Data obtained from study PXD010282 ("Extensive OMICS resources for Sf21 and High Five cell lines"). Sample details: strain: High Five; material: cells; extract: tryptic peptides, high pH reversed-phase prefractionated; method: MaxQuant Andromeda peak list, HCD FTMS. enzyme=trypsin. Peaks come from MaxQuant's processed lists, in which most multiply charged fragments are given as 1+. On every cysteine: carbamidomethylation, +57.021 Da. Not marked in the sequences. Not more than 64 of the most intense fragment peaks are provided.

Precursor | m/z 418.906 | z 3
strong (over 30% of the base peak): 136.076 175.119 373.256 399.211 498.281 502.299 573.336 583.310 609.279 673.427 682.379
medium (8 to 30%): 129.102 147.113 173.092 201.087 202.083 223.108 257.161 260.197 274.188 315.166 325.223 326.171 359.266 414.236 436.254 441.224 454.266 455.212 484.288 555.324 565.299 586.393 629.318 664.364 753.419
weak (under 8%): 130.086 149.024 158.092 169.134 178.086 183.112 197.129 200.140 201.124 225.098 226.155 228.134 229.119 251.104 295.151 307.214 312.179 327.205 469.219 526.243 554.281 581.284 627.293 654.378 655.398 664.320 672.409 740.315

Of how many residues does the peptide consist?
The peptide has 11 residues.

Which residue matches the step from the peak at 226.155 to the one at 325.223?
The distance between the peaks is 99.068, which fits the residue mass of valine (V), 99.068.

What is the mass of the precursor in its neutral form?
With 1.00728 as the proton mass, (m/z − 1.00728) × 3 = 1253.696 Da.

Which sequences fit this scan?
  KPVEEVAEVVR: 0.99

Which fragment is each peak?
ion	m/z
y1-NH3	158.092
PV-CO internal	169.134
AE-CO internal	173.092
y1	175.119
PV internal	197.129
AE internal	201.087
VE-CO internal	201.124
b2	226.155
VE internal	229.119
y2-NH3	257.161
y2	274.188
b3-H2O	307.214
b3	325.223
PVE internal	326.171
y3	373.256
b4-H2O	436.254
b4	454.266
PVEE internal	455.212
y4-H2O	484.288
y4	502.299
PVEEV internal	554.281
y5-H2O	555.324
b5-H2O	565.299
y5	573.336
b5	583.310
b6-H2O	664.364
y6	672.409
b6	682.379
b7	753.419

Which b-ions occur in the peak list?
b2, b3, b4, b5, b6 and b7.

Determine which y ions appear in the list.
y1, y2, y3, y4, y5 and y6.

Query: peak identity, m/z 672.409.
That peak, m/z 672.409, is y6: the last 6 residues (VAEVVR), charge 1+.

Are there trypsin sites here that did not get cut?
None.